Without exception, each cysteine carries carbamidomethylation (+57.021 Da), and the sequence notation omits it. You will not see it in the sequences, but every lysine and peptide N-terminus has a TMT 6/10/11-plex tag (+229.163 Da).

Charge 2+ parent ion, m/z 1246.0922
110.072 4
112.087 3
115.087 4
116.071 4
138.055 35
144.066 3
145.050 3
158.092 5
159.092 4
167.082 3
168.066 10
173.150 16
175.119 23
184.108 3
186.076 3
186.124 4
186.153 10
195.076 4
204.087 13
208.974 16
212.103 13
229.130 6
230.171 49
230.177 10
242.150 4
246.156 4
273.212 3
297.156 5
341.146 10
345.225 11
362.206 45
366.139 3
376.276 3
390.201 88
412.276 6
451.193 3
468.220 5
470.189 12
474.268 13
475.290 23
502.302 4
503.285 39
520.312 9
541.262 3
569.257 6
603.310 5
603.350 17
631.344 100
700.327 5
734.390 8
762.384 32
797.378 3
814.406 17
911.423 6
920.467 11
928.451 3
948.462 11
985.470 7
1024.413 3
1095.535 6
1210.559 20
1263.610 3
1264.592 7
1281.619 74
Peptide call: CIQMWFDPAQGNPNEEVAR (0.99)
Modified residues: only the fixed ones; Molecular formula: C105[13C]4H164N29[15N]O33S2; Calculated mass: 2490.1623 Da; Mass error: +3.0 ppm; Matched intensity: 80%; Source protein: Folate receptor alpha (FOLR1, P15328); Location: 209-227; Measured neutral mass: 2490.170 Da; Order not shown by the fragments: P8-Q10, P13-N14
Peaks accounted for:
112.087: immonium R-NH3
158.092: y1-NH3
159.092: immonium W
175.119: y1
184.108: int NP-CO
212.103: int NP
229.130: y2-NH3
230.171: whole tag
242.150: int IQ
246.156: y2
297.156: int PAQ
341.146: int PNE
345.225: y3
362.206: a1
390.201: b1
468.220: int PAQGN
470.189: int PNEE
474.268: y4
475.290: a2
503.285: b2
569.257: int PNEEV
603.310: y5
603.350: a3
631.344: b3
700.327: y6-NH3
734.390: a4
762.384: b4
797.378: y7-NH3
814.406: y7
911.423: y8-NH3
920.467: a5
928.451: y8
948.462: b5
985.470: y9
1095.535: b6
1210.559: b7
1263.610: y12-H2O
1264.592: y12-NH3
1281.619: y12

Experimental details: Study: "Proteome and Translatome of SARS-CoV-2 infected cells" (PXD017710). Species: Homo sapiens. Recorded for this sample: run type: fraction series; material: cells; fraction: 5. The protease here was trypsin. Instrument: Q Exactive HF; fragmentation: HCD.